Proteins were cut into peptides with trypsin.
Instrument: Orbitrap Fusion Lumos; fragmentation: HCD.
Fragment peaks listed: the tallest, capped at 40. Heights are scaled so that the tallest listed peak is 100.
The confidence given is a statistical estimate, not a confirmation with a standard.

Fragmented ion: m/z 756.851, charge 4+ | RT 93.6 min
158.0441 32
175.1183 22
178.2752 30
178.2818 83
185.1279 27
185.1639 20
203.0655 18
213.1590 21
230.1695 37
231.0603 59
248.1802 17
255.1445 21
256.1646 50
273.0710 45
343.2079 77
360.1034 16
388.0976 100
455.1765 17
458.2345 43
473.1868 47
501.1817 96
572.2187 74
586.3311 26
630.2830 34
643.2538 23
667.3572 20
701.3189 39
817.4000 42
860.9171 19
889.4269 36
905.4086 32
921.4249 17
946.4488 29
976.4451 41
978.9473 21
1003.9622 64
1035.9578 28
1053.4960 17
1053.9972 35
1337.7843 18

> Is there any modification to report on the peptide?
Yes, acetylation on the N-terminus, oxidation on M15, carbamidomethylation on C16 and a TMT 6/10/11-plex tag on K17.

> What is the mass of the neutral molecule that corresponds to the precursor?
First m/z − 1.00728, then × 4: 3023.375 Da.

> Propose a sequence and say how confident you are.
1) (ac)-DDDIAALVVDNGSGM(ox)C(cam)K(tmt)AGFAGDDAPR | 99%

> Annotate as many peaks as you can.
175.1183 y1 +R, 343.2079 y3 +AP, 458.2345 y4 +D, 630.2830 y6 +GD, 701.3189 y7 +A, 905.4086 y9 +GF, 976.4451 y10 +A, 667.3572 y11++ +K(tmt), 921.4249 y16++, 1035.9578 y18++ +DN, 158.0441 b1 +(ac)-D, 273.0710 b2 +D, 388.0976 b3 +D, 501.1817 b4 +I, 572.2187 b5 +A, 643.2538 b6 +A, 255.1445 y2-NH3, 889.4269 y16-CH4SO++, 1003.9622 y18-CH4SO++, 360.1034 a3, 473.1868 a4, 185.1279 int(IA), 185.1639 int(LV-CO), 203.0655 int(DD-CO), 213.1590 int(LV), 231.0603 int(DD), 256.1646 int(IAA), 230.1695 intact tag

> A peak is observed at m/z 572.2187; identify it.
m/z 572.2187: b5, the first 5 residues (DDDIA), charge 1+.